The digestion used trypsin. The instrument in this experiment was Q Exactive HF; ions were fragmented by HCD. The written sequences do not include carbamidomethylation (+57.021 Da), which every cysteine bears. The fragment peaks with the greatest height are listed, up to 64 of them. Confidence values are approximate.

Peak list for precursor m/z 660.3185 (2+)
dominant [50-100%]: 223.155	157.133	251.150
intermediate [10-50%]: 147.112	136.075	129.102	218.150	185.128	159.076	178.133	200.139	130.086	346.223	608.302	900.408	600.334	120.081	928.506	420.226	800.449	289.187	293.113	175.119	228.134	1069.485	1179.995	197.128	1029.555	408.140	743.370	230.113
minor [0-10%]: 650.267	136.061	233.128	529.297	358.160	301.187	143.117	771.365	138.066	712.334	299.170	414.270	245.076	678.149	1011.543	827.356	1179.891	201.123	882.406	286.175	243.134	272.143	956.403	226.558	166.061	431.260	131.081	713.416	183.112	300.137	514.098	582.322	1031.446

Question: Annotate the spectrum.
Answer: [(147.11, "y1 +K"), (218.15, "y2 +A"), (289.19, "y3 +A"), (420.23, "y4 +M"), (712.33, "y6 +YE"), (827.36, "y7 +D"), (956.40, "y8 +E"), (1069.49, "y9 +L"), (251.15, "b2 +HL"), (608.30, "b5 +LED"), (771.37, "b6 +Y"), (900.41, "b7 +E"), (1031.45, "b8 +M"), (129.10, "y1-H2O"), (130.09, "y1-NH3"), (200.14, "y2-H2O"), (201.12, "y2-NH3"), (346.22, "b3-H2O"), (223.16, "a2"), (743.37, "a6"), (243.13, "int. LE"), (245.08, "int. ED"), (293.11, "int. YE"), (358.16, "int. LED"), (408.14, "int. EDY"), (136.08, "imm. Y")]

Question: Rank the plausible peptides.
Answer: HLLEDYEMAAK
Estimated probability: 99%

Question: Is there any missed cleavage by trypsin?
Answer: The peptide contains none.

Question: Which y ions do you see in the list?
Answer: y1, y2, y3, y4, y6, y7, y8 and y9.

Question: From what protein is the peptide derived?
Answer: N-alpha-acetyltransferase 15, NatA auxiliary subunit (NAA15, Q9BXJ9), residues 159 to 169.